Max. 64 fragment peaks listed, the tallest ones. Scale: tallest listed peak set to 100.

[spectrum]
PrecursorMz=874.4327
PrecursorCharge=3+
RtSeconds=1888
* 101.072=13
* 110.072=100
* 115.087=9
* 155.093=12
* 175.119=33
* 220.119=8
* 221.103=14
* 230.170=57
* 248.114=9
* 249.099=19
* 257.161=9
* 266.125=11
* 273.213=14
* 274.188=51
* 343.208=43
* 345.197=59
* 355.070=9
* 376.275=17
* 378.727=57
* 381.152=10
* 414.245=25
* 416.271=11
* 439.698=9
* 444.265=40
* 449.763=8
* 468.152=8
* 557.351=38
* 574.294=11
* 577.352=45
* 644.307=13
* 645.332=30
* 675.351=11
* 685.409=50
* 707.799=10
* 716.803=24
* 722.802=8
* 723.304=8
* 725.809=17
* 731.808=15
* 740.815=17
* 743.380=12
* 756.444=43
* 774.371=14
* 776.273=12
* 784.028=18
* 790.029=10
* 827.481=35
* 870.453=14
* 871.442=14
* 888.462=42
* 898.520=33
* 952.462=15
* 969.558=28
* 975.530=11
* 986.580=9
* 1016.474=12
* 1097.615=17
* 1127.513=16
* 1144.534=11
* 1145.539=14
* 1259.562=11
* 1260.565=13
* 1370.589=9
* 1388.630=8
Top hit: [+229.1629]-DVLQAAAAQHQDQNQEANGEVR
Certainty: 0.99
Mass error: -1.1 ppm; Bond coverage: 17 of 21; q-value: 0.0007; Source protein: Golgin subfamily A member 3 (Golga3, P55937); Position in protein: 359-380; Taxon: Mus musculus; Observed mass: 2620.276 Da
Peak assignments:
m/z 101.07: imm Q
m/z 110.07: imm H
m/z 175.12: y1
m/z 230.17: tag ion
m/z 257.16: y2-NH3
m/z 266.13: QH internal
m/z 274.19: y2
m/z 345.20: b1
m/z 381.15: HQD internal
m/z 416.27: a2
m/z 444.27: b2
m/z 557.35: b3
m/z 574.29: y5
m/z 645.33: y6
m/z 685.41: b4
m/z 756.44: b5
m/z 774.37: y7
m/z 827.48: b6
m/z 898.52: b7
m/z 969.56: b8
m/z 1016.47: y9
m/z 1097.62: b9
m/z 1127.51: y10-NH3
m/z 1144.53: y10
m/z 1145.54: y10+i
m/z 1259.56: y11
m/z 1260.57: y11+i
m/z 1370.59: y12-NH3

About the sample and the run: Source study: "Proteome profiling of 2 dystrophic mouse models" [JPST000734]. Sample: Mus musculus. Sample details: strain: C57BL/6 background; material: tibialis anterior muscle; health: mixed: healthy and Duchenne muscular dystrophy models; time: 16 weeks of age; multiplexed genotypes: wild type, mdx, mdx52 (3 mice each); fraction: IEF fraction 29. The protein sample was treated with trypsin for digestion. Instrument = Q Exactive; fragmentation = HCD.